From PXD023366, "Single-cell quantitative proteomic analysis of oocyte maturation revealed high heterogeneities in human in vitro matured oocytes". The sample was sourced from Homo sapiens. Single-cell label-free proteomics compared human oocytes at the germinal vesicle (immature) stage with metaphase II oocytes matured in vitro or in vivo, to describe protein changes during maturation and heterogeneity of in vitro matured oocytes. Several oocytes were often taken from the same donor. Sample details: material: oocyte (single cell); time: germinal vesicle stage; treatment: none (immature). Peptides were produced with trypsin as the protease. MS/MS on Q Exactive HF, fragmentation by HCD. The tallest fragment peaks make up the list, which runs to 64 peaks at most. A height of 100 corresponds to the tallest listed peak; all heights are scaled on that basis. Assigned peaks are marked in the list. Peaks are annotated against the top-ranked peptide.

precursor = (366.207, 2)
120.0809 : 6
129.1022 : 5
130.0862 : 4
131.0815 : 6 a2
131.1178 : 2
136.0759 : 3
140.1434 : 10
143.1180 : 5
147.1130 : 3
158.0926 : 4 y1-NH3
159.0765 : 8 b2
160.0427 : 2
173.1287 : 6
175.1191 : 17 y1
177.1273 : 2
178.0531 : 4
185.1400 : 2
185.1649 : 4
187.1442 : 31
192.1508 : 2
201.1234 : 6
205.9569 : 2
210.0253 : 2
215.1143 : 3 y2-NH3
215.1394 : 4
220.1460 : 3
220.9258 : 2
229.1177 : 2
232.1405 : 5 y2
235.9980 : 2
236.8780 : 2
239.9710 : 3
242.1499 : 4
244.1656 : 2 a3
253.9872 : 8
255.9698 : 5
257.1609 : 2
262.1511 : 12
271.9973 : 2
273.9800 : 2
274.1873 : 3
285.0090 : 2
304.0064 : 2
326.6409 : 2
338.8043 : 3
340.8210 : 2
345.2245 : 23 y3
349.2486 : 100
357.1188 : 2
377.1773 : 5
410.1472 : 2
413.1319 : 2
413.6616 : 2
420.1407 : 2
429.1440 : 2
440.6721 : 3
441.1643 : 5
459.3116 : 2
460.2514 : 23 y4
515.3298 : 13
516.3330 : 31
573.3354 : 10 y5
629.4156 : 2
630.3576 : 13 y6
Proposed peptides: {"TGLDIGR": 0.99}
PTMs: none
Explained intensity: 25%
Cleavages seen: 6 of 6
From protein: Mitochondrial transcription rescue factor 1 (MTRES1, Q9P0P8)
Location: 150-156
Order taken from the database: none